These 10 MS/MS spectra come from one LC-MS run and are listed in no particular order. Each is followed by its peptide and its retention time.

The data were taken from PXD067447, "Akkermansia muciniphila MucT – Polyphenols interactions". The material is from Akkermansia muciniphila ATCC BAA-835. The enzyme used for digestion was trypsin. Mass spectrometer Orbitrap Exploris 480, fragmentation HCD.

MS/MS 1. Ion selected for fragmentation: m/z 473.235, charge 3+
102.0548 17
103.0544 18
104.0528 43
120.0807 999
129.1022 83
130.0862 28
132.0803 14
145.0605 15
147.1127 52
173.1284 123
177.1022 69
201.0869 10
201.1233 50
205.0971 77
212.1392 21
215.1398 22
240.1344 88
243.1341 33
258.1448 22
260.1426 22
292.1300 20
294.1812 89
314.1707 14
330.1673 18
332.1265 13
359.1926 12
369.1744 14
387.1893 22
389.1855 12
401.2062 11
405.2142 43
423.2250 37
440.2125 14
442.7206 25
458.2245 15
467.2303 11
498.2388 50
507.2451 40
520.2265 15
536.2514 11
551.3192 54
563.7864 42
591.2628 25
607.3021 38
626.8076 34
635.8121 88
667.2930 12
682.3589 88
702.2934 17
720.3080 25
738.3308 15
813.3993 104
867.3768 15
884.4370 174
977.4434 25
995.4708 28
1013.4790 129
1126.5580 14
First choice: FGSLEAMMKEFK
Conf.: 0.99
Alternatives: none
Matched peaks:
| m/z | ion |
|---|---|
| 147.1127 | y1 +K |
| 294.1812 | y2 +F |
| 423.2250 | y3 +E |
| 551.3192 | y4 +K |
| 682.3589 | y5 +M |
| 813.3993 | y6 +M |
| 884.4370 | y7 +A |
| 442.7206 | y7++ |
| 1013.4790 | y8 +E |
| 507.2451 | y8++ |
| 1126.5580 | y9 +L |
| 563.7864 | y9++ |
| 607.3021 | y10++ +S |
| 635.8121 | y11++ +G |
| 205.0971 | b2 +FG |
| 292.1300 | b3 +S |
| 405.2142 | b4 +L |
| 867.3768 | b8 |
| 995.4708 | b9 +K |
| 498.2388 | b9++ |
| 129.1022 | y1-H2O |
| 130.0862 | y1-NH3 |
| 626.8076 | y11-H2O++ |
| 177.1022 | a2 |
| 467.2303 | parent-H2O+++ |
| 145.0605 | GS internal |
| 173.1284 | SL-CO internal |
| 201.0869 | EA internal |
| 201.1233 | SL internal |
| 215.1398 | LE-CO internal |
| 240.1344 | KE-H2O internal |
| 243.1341 | LE internal |
| 258.1448 | KE internal |
| 260.1426 | MK internal |
| 314.1707 | LEA internal |
| 330.1673 | SLE internal |
| 332.1265 | EAM internal |
| 387.1893 | GSLE internal |
| 389.1855 | MKE internal |
| 401.2062 | SLEA internal |
| 520.2265 | MMKE internal |
| 536.2514 | MKEF internal |
| 102.0548 | Imm-E |
| 104.0528 | Imm-M |
| 120.0807 | Imm-F |
RT: 37.7 min

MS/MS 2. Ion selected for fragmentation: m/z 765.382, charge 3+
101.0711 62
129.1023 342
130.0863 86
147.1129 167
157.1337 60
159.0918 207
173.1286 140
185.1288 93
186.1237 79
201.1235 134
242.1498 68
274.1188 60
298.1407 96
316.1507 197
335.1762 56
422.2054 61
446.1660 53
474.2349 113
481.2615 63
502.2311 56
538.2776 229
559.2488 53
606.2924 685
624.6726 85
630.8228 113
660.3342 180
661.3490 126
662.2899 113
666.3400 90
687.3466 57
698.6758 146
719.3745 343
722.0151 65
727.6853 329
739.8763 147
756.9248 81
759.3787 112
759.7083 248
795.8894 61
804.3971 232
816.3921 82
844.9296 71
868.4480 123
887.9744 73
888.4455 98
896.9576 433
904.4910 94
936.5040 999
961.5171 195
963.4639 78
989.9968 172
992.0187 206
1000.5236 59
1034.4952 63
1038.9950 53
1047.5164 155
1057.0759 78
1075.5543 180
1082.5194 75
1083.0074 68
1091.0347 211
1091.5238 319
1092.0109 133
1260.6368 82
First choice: ISDWGKEFAGQNGGKLPSSGMK
Conf.: 0.99
Alternatives: none
Matched peaks:
| m/z | ion |
|---|---|
| 147.1129 | y1 +K |
| 335.1762 | y3 +GM |
| 422.2054 | y4 +S |
| 606.2924 | y6 +PS |
| 719.3745 | y7 +L |
| 904.4910 | y9 +GK |
| 961.5171 | y10 +G |
| 481.2615 | y10++ |
| 1075.5543 | y11 +N |
| 538.2776 | y11++ |
| 1260.6368 | y13 +GQ |
| 630.8228 | y13++ |
| 666.3400 | y14++ +A |
| 739.8763 | y15++ +F |
| 804.3971 | y16++ +E |
| 868.4480 | y17++ +K |
| 896.9576 | y18++ +G |
| 989.9968 | y19++ +W |
| 660.3342 | y19+++ |
| 1047.5164 | y20++ +D |
| 698.6758 | y20+++ |
| 1091.0347 | y21++ +S |
| 727.6853 | y21+++ |
| 201.1235 | b2 +IS |
| 316.1507 | b3 +D |
| 502.2311 | b4 +W |
| 559.2488 | b5 +G |
| 687.3466 | b6 +K |
| 816.3921 | b7 +E |
| 963.4639 | b8 +F |
| 1034.4952 | b9 +A |
| 1091.5238 | b10 +G |
| 844.9296 | b16++ |
| 129.1023 | y1-H2O |
| 130.0863 | y1-NH3 |
| 795.8894 | y16-NH3++ |
| 888.4455 | y18-NH3++ |
| 1038.9950 | y20-NH3++ |
| 1082.5194 | y21-NH3++ |
| 298.1407 | b3-H2O |
| 173.1286 | a2 |
| 474.2349 | a4 |
| 759.3787 | parent-H2O+++ |
| 759.7083 | parent-NH3+++ |
| 186.1237 | GK internal |
| 446.1660 | SDWG internal |
| 101.0711 | Imm-Q |
| 159.0918 | Imm-W |
RT: 25.2 min

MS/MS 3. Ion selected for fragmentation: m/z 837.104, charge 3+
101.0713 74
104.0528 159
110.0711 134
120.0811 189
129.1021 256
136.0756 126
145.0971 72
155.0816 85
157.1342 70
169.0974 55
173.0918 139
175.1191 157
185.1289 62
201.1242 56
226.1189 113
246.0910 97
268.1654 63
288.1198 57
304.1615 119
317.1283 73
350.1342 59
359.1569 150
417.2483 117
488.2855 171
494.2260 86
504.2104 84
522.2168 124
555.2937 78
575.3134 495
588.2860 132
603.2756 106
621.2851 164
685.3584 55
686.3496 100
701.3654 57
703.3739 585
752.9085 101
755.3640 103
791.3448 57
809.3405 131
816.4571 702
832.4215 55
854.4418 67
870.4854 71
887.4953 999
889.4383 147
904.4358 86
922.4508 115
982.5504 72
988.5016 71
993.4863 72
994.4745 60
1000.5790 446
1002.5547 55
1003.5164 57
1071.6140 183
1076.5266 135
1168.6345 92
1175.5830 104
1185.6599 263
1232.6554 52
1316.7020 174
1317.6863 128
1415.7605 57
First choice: ATADYVGMLATVMNALALQSALER
Conf.: 0.90
Alternatives: none
Matched peaks:
| m/z | ion |
|---|---|
| 175.1191 | y1 +R |
| 304.1615 | y2 +E |
| 417.2483 | y3 +L |
| 488.2855 | y4 +A |
| 575.3134 | y5 +S |
| 703.3739 | y6 +Q |
| 816.4571 | y7 +L |
| 887.4953 | y8 +A |
| 1000.5790 | y9 +L |
| 1071.6140 | y10 +A |
| 1185.6599 | y11 +N |
| 1316.7020 | y12 +M |
| 1415.7605 | y13 +V |
| 173.0918 | b2 +AT |
| 359.1569 | b4 +AD |
| 522.2168 | b5 +Y |
| 621.2851 | b6 +V |
| 809.3405 | b8 +GM |
| 685.3584 | y6-H2O |
| 686.3496 | y6-NH3 |
| 1168.6345 | y11-NH3 |
| 155.0816 | b2-H2O |
| 226.1189 | b3-H2O |
| 504.2104 | b5-H2O |
| 603.2756 | b6-H2O |
| 791.3448 | b8-H2O |
| 904.4358 | b9-H2O |
| 1175.5830 | b12-H2O |
| 145.0971 | a2 |
| 494.2260 | a5 |
| 157.1342 | LA-CO internal |
| 185.1289 | LA internal |
| 201.1242 | TV internal |
| 246.0910 | MN internal |
| 288.1198 | TAD internal |
| 317.1283 | MNA internal |
| 350.1342 | ADY internal |
| 101.0713 | Imm-Q |
| 104.0528 | Imm-M |
| 136.0756 | Imm-Y |
RT: 56.9 min

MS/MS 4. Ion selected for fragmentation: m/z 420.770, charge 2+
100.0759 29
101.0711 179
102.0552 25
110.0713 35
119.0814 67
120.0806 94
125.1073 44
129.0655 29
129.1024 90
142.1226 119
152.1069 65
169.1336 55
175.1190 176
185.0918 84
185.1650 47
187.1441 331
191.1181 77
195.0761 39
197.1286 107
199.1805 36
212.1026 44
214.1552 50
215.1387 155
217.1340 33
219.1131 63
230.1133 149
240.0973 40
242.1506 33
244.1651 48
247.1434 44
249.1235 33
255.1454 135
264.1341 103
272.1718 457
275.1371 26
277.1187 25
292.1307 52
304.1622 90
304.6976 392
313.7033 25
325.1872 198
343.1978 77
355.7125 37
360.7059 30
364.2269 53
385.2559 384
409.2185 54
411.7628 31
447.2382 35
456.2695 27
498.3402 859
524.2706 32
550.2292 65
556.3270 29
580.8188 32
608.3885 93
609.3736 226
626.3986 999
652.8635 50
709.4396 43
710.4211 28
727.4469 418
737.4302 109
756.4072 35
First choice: LTQIIPR
Conf.: 0.99
Alternatives: none
Matched peaks:
| m/z | ion |
|---|---|
| 175.1190 | y1 +R |
| 272.1718 | y2 +P |
| 385.2559 | y3 +I |
| 498.3402 | y4 +I |
| 626.3986 | y5 +Q |
| 313.7033 | y5++ |
| 727.4469 | y6 +T |
| 364.2269 | y6++ |
| 215.1387 | b2 +LT |
| 343.1978 | b3 +Q |
| 255.1454 | y2-NH3 |
| 609.3736 | y5-NH3 |
| 709.4396 | y6-H2O |
| 710.4211 | y6-NH3 |
| 355.7125 | y6-NH3++ |
| 197.1286 | b2-H2O |
| 325.1872 | b3-H2O |
| 187.1441 | a2 |
| 411.7628 | parent-H2O++ |
| 212.1026 | TQ-H2O internal |
| 214.1552 | QI-CO internal |
| 230.1133 | TQ internal |
| 242.1506 | QI internal |
| 101.0711 | Imm-Q |
RT: 20.4 min

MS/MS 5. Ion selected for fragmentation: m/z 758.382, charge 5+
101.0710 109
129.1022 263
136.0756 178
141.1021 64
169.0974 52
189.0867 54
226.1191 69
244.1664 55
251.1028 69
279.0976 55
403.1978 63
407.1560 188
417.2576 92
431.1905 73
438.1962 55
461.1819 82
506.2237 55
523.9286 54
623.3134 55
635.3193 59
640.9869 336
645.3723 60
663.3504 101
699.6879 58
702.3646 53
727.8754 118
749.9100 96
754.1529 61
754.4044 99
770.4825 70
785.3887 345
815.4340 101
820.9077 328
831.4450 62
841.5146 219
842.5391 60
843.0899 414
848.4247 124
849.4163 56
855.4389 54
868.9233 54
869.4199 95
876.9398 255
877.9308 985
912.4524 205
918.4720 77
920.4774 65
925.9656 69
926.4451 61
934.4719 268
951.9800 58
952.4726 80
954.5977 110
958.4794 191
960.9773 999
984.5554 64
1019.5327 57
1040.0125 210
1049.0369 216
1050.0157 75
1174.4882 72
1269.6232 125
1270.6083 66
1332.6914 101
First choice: CKNDKRPEILGAEDANLPAGPDTISYTSWLDNRK
Conf.: 0.99
Alternatives: none
Matched peaks:
| m/z | ion |
|---|---|
| 417.2576 | y3 +NRK |
| 645.3723 | y5 +LD |
| 831.4450 | y6 +W |
| 918.4720 | y7 +S |
| 1019.5327 | y8 +T |
| 1269.6232 | y10 +SY |
| 635.3193 | y10++ |
| 848.4247 | y14++ |
| 876.9398 | y15++ +G |
| 912.4524 | y16++ +A |
| 960.9773 | y17++ +P |
| 640.9869 | y17+++ |
| 461.1819 | b4 |
| 663.3504 | b12++ |
| 727.8754 | b13++ +E |
| 785.3887 | b14++ +D |
| 523.9286 | b14+++ |
| 820.9077 | b15++ +A |
| 877.9308 | b16++ +N |
| 934.4719 | b17++ +L |
| 623.3134 | b17+++ |
| 129.1022 | y1-H2O |
| 951.9800 | y17-H2O++ |
| 952.4726 | y17-NH3++ |
| 868.9233 | b16-H2O++ |
| 925.9656 | b17-NH3++ |
| 141.1021 | PA-CO internal |
| 169.0974 | PA internal |
| 189.0867 | TS internal |
| 226.1191 | PAG internal |
| 251.1028 | SY internal |
| 438.1962 | PAGPD internal |
| 136.0756 | Imm-Y |
| 869.4199 | b16-H2O++ isotope |
RT: 31.8 min

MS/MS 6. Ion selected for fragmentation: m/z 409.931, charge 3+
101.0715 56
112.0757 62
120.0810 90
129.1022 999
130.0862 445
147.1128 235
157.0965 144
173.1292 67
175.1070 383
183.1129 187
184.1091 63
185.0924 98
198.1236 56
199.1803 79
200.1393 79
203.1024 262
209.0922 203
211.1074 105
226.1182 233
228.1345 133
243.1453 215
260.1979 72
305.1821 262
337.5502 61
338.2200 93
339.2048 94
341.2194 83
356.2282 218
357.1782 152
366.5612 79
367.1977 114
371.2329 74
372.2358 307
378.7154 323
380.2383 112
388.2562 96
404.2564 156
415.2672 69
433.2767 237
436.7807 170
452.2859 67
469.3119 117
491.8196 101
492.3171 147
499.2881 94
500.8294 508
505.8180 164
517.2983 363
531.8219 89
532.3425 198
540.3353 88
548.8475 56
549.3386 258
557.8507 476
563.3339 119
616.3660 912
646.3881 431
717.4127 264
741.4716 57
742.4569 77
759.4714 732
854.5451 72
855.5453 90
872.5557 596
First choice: INKLLNVKGTK
Conf.: 0.99
Alternatives: none
Matched peaks:
| m/z | ion |
|---|---|
| 147.1128 | y1 +K |
| 305.1821 | y3 +GT |
| 433.2767 | y4 +K |
| 532.3425 | y5 +V |
| 646.3881 | y6 +N |
| 759.4714 | y7 +L |
| 380.2383 | y7++ |
| 872.5557 | y8 +L |
| 436.7807 | y8++ |
| 500.8294 | y9++ +K |
| 557.8507 | y10++ +N |
| 372.2358 | y10+++ |
| 228.1345 | b2 +IN |
| 356.2282 | b3 +K |
| 469.3119 | b4 +L |
| 129.1022 | y1-H2O |
| 130.0862 | y1-NH3 |
| 415.2672 | y4-H2O |
| 371.2329 | y7-H2O++ |
| 854.5451 | y8-H2O |
| 491.8196 | y9-H2O++ |
| 492.3171 | y9-NH3++ |
| 548.8475 | y10-H2O++ |
| 549.3386 | y10-NH3++ |
| 211.1074 | b2-NH3 |
| 338.2200 | b3-H2O |
| 339.2048 | b3-NH3 |
| 452.2859 | b4-NH3 |
| 200.1393 | a2 |
| 404.2564 | parent-NH3+++ |
| 243.1453 | NK internal |
| 341.2194 | LLN internal |
Looks chimeric with: TTVEQLK [z=2] - b2 203.1024, y2 260.1979, y3 388.2562, y4 517.2983, y5 616.3660, y6 717.4127
RT: 11.1 min

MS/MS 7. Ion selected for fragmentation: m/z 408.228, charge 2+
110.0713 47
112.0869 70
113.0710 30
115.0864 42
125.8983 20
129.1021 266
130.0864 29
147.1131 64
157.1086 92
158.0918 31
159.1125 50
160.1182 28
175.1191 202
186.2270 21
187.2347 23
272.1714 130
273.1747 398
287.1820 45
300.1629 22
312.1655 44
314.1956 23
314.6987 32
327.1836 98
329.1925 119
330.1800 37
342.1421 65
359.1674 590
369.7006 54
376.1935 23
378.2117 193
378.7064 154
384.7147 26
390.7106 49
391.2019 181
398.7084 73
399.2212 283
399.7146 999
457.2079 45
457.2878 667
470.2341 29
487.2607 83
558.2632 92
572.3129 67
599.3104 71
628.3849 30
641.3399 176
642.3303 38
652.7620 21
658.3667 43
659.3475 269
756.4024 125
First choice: RSDKPGR
Conf.: 0.99
Alternatives: none
Matched peaks:
| m/z | ion |
|---|---|
| 175.1191 | y1 +R |
| 329.1925 | y3 +PG |
| 457.2878 | y4 +K |
| 572.3129 | y5 +D |
| 659.3475 | y6 +S |
| 330.1800 | y6++ |
| 359.1674 | b3 +RSD |
| 487.2607 | b4 +K |
| 641.3399 | b6 +PG |
| 157.1086 | y1-H2O |
| 158.0918 | y1-NH3 |
| 312.1655 | y3-NH3 |
| 642.3303 | y6-NH3 |
| 342.1421 | b3-NH3 |
| 470.2341 | b4-NH3 |
| 399.2212 | parent-H2O++ |
| 399.7146 | parent-NH3++ |
| 112.0869 | Imm-R-NH3 |
RT: 6.0 min

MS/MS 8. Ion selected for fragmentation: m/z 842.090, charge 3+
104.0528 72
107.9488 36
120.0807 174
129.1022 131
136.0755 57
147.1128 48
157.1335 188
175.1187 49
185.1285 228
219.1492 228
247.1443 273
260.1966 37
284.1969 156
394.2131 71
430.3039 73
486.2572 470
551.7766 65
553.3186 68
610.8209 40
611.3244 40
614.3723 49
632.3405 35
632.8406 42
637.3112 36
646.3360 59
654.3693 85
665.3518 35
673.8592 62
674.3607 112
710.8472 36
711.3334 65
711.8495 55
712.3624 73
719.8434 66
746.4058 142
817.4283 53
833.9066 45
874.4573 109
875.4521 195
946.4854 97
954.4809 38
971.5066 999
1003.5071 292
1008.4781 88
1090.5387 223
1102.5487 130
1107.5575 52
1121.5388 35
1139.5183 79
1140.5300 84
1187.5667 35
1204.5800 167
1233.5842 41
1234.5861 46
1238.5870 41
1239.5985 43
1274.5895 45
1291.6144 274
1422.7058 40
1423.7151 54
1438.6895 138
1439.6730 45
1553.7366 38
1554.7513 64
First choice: ALVMKAKEYADAMMPGYTHLQR
Conf.: 0.99
Alternatives: none
Matched peaks:
| m/z | ion |
|---|---|
| 175.1187 | y1 +R |
| 553.3186 | y4 +HLQ |
| 654.3693 | y5 +T |
| 817.4283 | y6 +Y |
| 874.4573 | y7 +G |
| 971.5066 | y8 +P |
| 486.2572 | y8++ |
| 1102.5487 | y9 +M |
| 551.7766 | y9++ |
| 1233.5842 | y10 +M |
| 185.1285 | b2 +AL |
| 284.1969 | b3 +V |
| 614.3723 | b6 +MKA |
| 610.8209 | b11++ |
| 646.3360 | b12++ +A |
| 1422.7058 | b13 +M |
| 711.8495 | b13++ |
| 1553.7366 | b14 +M |
| 954.4809 | y8-NH3 |
| 157.1335 | a2 |
| 104.0528 | Imm-M |
| 136.0755 | Imm-Y |
| 611.3244 | b11++ isotope |
| 1234.5861 | y10 isotope |
| 1423.7151 | b13 isotope |
| 1554.7513 | b14 isotope |
Looks chimeric with: VFFSNSGAESNDGLIK [z=2] - y1 147.1128, b2 247.1443, y2 260.1966, b3 394.2131, y4 430.3039, y7 746.4058, y8 875.4521, y9 946.4854, y10 1003.5071, y11 1090.5387, y12 1204.5800, y13 1291.6144, y14 1438.6895
RT: 29.2 min

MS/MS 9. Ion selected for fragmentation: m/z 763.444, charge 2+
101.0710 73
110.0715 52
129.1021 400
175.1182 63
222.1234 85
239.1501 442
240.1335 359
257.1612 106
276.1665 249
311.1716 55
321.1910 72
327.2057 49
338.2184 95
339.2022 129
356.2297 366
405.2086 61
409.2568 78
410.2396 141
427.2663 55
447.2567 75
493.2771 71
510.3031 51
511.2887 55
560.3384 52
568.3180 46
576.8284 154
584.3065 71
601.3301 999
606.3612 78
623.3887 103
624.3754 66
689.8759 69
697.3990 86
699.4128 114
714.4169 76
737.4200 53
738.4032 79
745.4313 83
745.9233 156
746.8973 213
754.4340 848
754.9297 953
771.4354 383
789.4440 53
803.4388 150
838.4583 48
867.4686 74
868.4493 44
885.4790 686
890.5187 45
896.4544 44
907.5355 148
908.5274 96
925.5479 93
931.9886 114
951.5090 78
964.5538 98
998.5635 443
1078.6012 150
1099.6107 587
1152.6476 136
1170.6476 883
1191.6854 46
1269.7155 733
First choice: QKVATLNGIPVETR
Conf.: 0.99
Alternatives: none
Matched peaks:
| m/z | ion |
|---|---|
| 175.1182 | y1 +R |
| 276.1665 | y2 +T |
| 405.2086 | y3 +E |
| 601.3301 | y5 +PV |
| 714.4169 | y6 +I |
| 771.4354 | y7 +G |
| 885.4790 | y8 +N |
| 998.5635 | y9 +L |
| 1099.6107 | y10 +T |
| 1170.6476 | y11 +A |
| 1269.7155 | y12 +V |
| 699.4128 | y13++ +K |
| 257.1612 | b2 +QK |
| 356.2297 | b3 +V |
| 427.2663 | b4 +A |
| 925.5479 | b9 |
| 584.3065 | y5-NH3 |
| 867.4686 | y8-H2O |
| 868.4493 | y8-NH3 |
| 1152.6476 | y11-H2O |
| 239.1501 | b2-H2O |
| 240.1335 | b2-NH3 |
| 338.2184 | b3-H2O |
| 339.2022 | b3-NH3 |
| 409.2568 | b4-H2O |
| 410.2396 | b4-NH3 |
| 510.3031 | b5-H2O |
| 511.2887 | b5-NH3 |
| 623.3887 | b6-H2O |
| 624.3754 | b6-NH3 |
| 907.5355 | b9-H2O |
| 908.5274 | b9-NH3 |
| 101.0710 | a1 |
| 754.4340 | parent-H2O++ |
| 754.9297 | parent-NH3++ |
RT: 21.3 min

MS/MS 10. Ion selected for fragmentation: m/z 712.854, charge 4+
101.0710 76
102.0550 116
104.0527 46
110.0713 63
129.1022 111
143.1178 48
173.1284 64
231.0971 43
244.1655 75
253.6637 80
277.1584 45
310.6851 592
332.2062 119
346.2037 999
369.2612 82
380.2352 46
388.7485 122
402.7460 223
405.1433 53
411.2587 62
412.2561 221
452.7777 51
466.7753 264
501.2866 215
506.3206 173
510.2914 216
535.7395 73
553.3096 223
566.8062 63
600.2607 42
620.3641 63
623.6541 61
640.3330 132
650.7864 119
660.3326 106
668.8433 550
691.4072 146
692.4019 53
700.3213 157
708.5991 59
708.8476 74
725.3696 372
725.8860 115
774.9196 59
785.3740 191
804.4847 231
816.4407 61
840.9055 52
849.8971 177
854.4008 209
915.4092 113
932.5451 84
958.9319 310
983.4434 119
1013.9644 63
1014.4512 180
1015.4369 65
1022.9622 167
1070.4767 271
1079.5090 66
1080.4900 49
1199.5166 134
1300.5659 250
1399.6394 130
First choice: RLVHNALQSMEGIVTESEEGDSRYK
Conf.: 0.99
Alternatives: none
Matched peaks:
| m/z | ion |
|---|---|
| 553.3096 | y4 |
| 277.1584 | y4++ |
| 854.4008 | y7 +EGD |
| 983.4434 | y8 +E |
| 1070.4767 | y9 +S |
| 535.7395 | y9++ |
| 1199.5166 | y10 +E |
| 600.2607 | y10++ |
| 1300.5659 | y11 +T |
| 650.7864 | y11++ |
| 1399.6394 | y12 +V |
| 700.3213 | y12++ |
| 785.3740 | y14++ +GI |
| 849.8971 | y15++ +E |
| 915.4092 | y16++ +M |
| 958.9319 | y17++ +S |
| 1022.9622 | y18++ +Q |
| 1079.5090 | y19++ +L |
| 369.2612 | b3 +RLV |
| 506.3206 | b4 +H |
| 253.6637 | b4++ |
| 620.3641 | b5 +N |
| 310.6851 | b5++ |
| 691.4072 | b6 +A |
| 346.2037 | b6++ |
| 804.4847 | b7 +L |
| 402.7460 | b7++ |
| 932.5451 | b8 +Q |
| 466.7753 | b8++ |
| 510.2914 | b9++ +S |
| 640.3330 | b11++ +ME |
| 668.8433 | b12++ +G |
| 774.9196 | b14++ +IV |
| 129.1022 | y1-H2O |
| 1013.9644 | y18-H2O++ |
| 1014.4512 | y18-NH3++ |
| 501.2866 | b9-H2O++ |
| 566.8062 | b10-H2O++ |
| 660.3326 | b12-NH3++ |
| 816.4407 | b15-H2O++ |
| 708.5991 | parent-NH3++++ |
| 231.0971 | TE internal |
| 405.1433 | SMEG internal |
| 101.0710 | Imm-Q |
| 102.0550 | Imm-E |
| 104.0527 | Imm-M |
| 110.0713 | Imm-H |
| 708.8476 | parent-NH3++++ isotope |
RT: 30.0 min